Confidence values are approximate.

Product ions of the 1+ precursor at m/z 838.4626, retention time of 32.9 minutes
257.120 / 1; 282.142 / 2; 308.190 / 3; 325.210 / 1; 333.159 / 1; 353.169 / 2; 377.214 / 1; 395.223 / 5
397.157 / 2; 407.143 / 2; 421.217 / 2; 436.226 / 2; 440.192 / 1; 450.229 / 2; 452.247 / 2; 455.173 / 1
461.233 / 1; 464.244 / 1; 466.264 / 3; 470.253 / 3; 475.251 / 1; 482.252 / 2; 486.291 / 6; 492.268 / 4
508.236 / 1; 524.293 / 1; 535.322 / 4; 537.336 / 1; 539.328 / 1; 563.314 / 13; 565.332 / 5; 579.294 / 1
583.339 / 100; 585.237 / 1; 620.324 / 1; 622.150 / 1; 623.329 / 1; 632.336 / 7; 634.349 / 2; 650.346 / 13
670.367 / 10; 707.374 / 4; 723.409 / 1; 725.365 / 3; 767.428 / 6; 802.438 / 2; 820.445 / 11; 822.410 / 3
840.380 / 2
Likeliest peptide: APSPPLSGL, probability 0.99
Elemental formula: C38H63N9O12; Calculated mass: 837.4596 Da; Protein: RUS family member 1 (RUSF1, Q96GQ5); Residues: 65-73; Organism: Homo sapiens; Measured neutral mass: 837.455 Da
Explained peaks: 282.142 internal-PSP, 308.190 internal-PPL, 353.169 b4, 395.223 internal-SPPL, 450.229 b5, 452.247 internal-PPLSG, 486.291 y5, 535.322 a6, 563.314 b6, 565.332 y6-H2O, 583.339 y6, 632.336 b7-H2O, 650.346 b7, 670.367 y7, 707.374 b8, 767.428 y8, 820.445 precursor-H2O

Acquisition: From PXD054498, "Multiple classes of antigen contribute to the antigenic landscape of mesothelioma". The sample comes from Homo sapiens. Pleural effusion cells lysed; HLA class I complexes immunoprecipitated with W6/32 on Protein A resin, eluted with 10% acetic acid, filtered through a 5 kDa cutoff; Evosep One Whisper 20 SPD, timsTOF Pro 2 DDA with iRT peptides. These peptides were analyzed without prior protease digestion. Acquisition instrument: Bruker Daltonics timsTOF series.